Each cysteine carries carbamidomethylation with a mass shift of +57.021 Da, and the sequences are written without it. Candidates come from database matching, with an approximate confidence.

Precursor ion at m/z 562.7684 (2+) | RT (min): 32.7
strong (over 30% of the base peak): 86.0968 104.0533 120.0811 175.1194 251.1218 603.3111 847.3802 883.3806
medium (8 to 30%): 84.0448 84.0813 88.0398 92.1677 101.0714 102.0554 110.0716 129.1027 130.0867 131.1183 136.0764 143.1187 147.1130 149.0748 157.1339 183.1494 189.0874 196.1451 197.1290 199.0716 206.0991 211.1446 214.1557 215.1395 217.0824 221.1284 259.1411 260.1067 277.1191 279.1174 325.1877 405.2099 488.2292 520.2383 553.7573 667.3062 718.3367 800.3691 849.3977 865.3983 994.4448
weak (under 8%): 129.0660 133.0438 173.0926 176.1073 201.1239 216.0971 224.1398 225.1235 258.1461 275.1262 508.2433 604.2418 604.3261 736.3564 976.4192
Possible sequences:
#1 QLSEFDTER | 99%
Mods: none | Calculated monoisotopic mass: 1123.5146 Da | Precursor mass error: +6.8 ppm | Intensity explained: 33% | Bonds covered: 5 of 8 | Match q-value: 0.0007 | Precursor neutral mass: 1123.522 Da
Peak labels: y1 = 175.1194 | y3 = 405.2099 | y4 = 520.2383 | y5 = 667.3062 | y7 = 883.3806 | b2-H2O = 224.1398 | b2-NH3 = 225.1235 | a1 = 101.0714 | a2 = 214.1557 | p-H2O++ = 553.7573 | immonium E-H2O = 84.0448 | immonium L/I = 86.0968 | immonium D = 88.0398 | immonium E = 102.0554 | immonium F = 120.0811
Apparently also in the isolation window: MFEDPETTR/2 at m/z 563.25, with b2 = 279.1174 | y5 = 603.3111 | y6 = 718.3367 | y7 = 847.3802 | y8 = 994.4448

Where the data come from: Biological source: Mus musculus. Recorded for this sample: material: brain tryptic digest; dose: 100 ng peptide injected. Proteolysis: trypsin. Acquisition: HCD on Q Exactive.